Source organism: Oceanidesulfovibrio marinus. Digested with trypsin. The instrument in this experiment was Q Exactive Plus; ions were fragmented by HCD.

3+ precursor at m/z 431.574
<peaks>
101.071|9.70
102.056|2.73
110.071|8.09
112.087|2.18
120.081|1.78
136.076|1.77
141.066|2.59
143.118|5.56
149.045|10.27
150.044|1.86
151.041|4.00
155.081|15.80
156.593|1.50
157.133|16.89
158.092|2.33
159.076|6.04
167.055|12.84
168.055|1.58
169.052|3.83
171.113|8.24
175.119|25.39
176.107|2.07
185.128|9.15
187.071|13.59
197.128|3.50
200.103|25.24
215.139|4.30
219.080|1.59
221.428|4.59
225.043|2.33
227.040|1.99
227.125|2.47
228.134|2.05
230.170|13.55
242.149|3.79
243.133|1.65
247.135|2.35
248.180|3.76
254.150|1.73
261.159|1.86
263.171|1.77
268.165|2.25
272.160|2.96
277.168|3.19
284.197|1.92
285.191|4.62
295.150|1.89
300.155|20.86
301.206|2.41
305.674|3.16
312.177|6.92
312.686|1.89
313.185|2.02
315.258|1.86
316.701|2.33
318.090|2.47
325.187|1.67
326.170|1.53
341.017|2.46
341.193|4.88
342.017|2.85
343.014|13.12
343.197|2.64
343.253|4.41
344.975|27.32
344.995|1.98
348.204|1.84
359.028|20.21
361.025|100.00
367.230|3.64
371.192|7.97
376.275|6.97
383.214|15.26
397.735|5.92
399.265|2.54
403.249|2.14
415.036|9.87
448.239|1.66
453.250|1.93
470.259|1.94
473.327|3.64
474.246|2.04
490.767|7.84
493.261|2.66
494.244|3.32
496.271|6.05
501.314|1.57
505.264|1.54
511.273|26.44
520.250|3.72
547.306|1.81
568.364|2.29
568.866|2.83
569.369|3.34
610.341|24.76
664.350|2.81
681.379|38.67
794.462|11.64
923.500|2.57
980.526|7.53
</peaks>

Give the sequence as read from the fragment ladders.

The uncharged mass of the precursor at m/z 431.574 (3+) is 1291.700 Da.

Take water plus a proton (19.018) as the start and read the y series from the C-terminus:
y1 175.119: +156.101 = R
y2 312.177: +137.058 = H
y3 383.214: +71.037 = A
y4 511.273: +128.059 = Q
y5 610.341: +99.068 = V
y6 681.379: +71.038 = A
y7 794.462: +113.083 = L/I
y8 923.500: +129.038 = E
y9 980.526: +57.026 = G
Beyond the last y ion, up to the whole peptide (MH+): 312.18 = a gap of unknown composition

Stepping through the b ions from the N-terminus, beginning from a proton (1.007):
b? 200.103: +199.096 = a gap that could be A + Q
b? 313.185: +113.082 = L/I

What the steps support is [199.096 Da]LGELAVQAHR; they leave the rest open. Any L could be I.

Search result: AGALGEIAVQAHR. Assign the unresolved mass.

- AGA: calculated 199.096, observed 199.096
The peptide's calculated mass is 1291.700 Da.

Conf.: 0.99
Peak identities:
- a2, 101.071
- imm. E, 102.056
- imm. H, 110.071
- imm. R-17, 112.087
- y2^2, 156.593
- y1-17, 158.092
- y1, 175.119
- b3, 200.103
- int. GAL, 242.149
- int. IAV, 284.197
- a4, 285.191
- y2-17, 295.150
- int. LGE, 300.155
- y5^2, 305.674
- y2, 312.177
- b4, 313.185
- y6^2, 341.193
- int. ALGE, 371.192
- y3, 383.214
- y7^2, 397.735
- y8-18^2, 453.250
- y9^2, 490.767
- y4-18, 493.261
- y4-17, 494.244
- y4, 511.273
- y10^2, 547.306
- y5, 610.341
- y6-17, 664.350
- y6, 681.379
- y7, 794.462
- y8, 923.500
- y9, 980.526